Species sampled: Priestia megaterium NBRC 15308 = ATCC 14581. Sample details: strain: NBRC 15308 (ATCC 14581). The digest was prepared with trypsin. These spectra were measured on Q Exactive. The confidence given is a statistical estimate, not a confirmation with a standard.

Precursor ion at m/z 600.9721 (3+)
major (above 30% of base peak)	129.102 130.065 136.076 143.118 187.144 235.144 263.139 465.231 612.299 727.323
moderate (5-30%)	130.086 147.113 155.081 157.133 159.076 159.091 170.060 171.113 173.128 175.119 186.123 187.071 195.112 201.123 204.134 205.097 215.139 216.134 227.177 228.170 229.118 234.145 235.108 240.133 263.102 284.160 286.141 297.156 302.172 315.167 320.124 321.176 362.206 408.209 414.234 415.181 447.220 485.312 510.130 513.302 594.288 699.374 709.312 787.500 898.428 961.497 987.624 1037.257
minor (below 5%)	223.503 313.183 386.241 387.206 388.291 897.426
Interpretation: VYVKGEVEGIDFGSSSK, 99%
Mods: none
Chemical formula: C80H125N19O28
Monoisotopic mass: 1799.8941 Da
Precursor error: +0.2 ppm
Backbone bonds with an ion: 11 of 16
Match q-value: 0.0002
Taxon: Priestia megaterium
Precursor neutral mass: 1799.894 Da
Order not shown by the fragments: V1-Y2, K4-E8
Fragment annotation:
129.102 y1-H2O
130.086 y1-NH3
136.076 imm(Y)
143.118 int. GI-CO
147.113 y1
159.076 int. GE-CO
171.113 int. GI
186.123 int. KG
187.071 int. GE
201.123 int. EV-CO
205.097 int. FG
216.134 y2-H2O
228.170 int. VK
229.118 int. EV
234.145 y2
235.108 int. DF-CO
235.144 a2
263.102 int. DF
263.139 b2
286.141 int. GEV
297.156 int. KGE-H2O
315.167 int. KGE
320.124 int. DFG
321.176 y3
362.206 b3
408.209 y4
414.234 int. VKGE
415.181 int. GEVE
447.220 y5-H2O
465.231 y5
594.288 y6-H2O
612.299 y6
709.312 y7-H2O
727.323 y7
897.426 y9
961.497 b9